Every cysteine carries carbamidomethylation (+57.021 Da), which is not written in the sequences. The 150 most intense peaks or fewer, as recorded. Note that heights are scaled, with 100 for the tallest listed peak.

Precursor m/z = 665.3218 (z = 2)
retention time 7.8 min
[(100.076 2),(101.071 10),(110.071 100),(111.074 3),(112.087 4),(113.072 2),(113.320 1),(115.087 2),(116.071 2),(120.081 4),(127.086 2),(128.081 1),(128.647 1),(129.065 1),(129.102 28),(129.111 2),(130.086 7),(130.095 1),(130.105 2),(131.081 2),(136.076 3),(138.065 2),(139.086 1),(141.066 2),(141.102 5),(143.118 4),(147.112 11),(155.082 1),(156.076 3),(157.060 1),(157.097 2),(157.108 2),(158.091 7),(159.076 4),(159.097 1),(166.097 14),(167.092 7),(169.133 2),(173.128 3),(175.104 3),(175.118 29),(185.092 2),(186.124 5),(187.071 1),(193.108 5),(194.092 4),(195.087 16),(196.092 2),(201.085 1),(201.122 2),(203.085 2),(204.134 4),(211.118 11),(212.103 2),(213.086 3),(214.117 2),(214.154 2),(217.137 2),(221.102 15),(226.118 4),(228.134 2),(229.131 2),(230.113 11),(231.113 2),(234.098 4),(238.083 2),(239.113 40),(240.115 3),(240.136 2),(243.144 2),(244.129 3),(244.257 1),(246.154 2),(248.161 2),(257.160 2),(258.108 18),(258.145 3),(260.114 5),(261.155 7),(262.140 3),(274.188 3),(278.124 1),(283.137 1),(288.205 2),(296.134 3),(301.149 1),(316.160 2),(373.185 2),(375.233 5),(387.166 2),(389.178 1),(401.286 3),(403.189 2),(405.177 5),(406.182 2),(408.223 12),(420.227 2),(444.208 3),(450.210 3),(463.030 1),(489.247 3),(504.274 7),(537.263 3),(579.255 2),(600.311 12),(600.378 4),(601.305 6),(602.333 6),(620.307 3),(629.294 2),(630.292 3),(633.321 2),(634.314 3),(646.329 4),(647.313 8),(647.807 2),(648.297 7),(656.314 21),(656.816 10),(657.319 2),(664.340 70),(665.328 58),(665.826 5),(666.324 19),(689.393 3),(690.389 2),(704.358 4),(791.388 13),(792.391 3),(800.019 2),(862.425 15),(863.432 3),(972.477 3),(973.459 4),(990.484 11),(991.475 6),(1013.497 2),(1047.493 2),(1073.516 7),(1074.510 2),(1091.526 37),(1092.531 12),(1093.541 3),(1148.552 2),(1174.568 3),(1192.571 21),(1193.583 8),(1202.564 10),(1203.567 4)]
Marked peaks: 101.071 -> imm. Q, 110.071 -> imm. H, 111.074 -> imm. H isotope, 112.087 -> imm. R-NH3, 131.081 -> AS-CO internal, 141.066 -> AS-H2O internal, 157.108 -> y1-H2O, 158.091 -> y1-NH3, 159.076 -> AS internal, 159.097 -> y1-NH3 isotope, 173.128 -> TV-CO internal, 175.118 -> y1, 201.085 -> AE internal, 201.122 -> TV internal, 211.118 -> a2, 212.103 -> TQ-H2O internal, 221.102 -> b2-H2O, 230.113 -> TQ internal, 239.113 -> b2, 240.115 -> b2 isotope, 257.160 -> y2-NH3, 274.188 -> y2, 283.137 -> TQA-H2O internal, 301.149 -> TQA internal, 375.233 -> y3, 405.177 -> b8-NH3²⁺, 450.210 -> b4-H2O, 504.274 -> y4, 537.263 -> y10-H2O²⁺, 633.321 -> y5, 656.314 -> precursor-H2O²⁺, 656.816 -> precursor-H2O²⁺ isotope, 657.319 -> precursor-H2O²⁺ 2nd isotope, 704.358 -> y6, 791.388 -> y7, 792.391 -> y7 isotope, 862.425 -> y8, 863.432 -> y8 isotope, 972.477 -> y9-H2O, 973.459 -> y9-NH3, 990.484 -> y9, 1073.516 -> y10-H2O, 1074.510 -> y10-H2O isotope, 1091.526 -> y10, 1092.531 -> y10 isotope, 1093.541 -> y10 2nd isotope, 1174.568 -> y11-H2O, 1192.571 -> y11, 1193.583 -> y11 isotope
Peptide matches:
  HTTQASAEETVR, high
Mods: none
Elemental formula: C53H88N18O22
Error: -2.3 ppm
Intensity explained: 48%
Backbone bonds with an ion: 11 of 11
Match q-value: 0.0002
Measured neutral mass: 1328.629 Da
Order taken from the database: none

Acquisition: Proteolytic enzyme: trypsin. Which instrument and fragmentation? Q Exactive HF and HCD.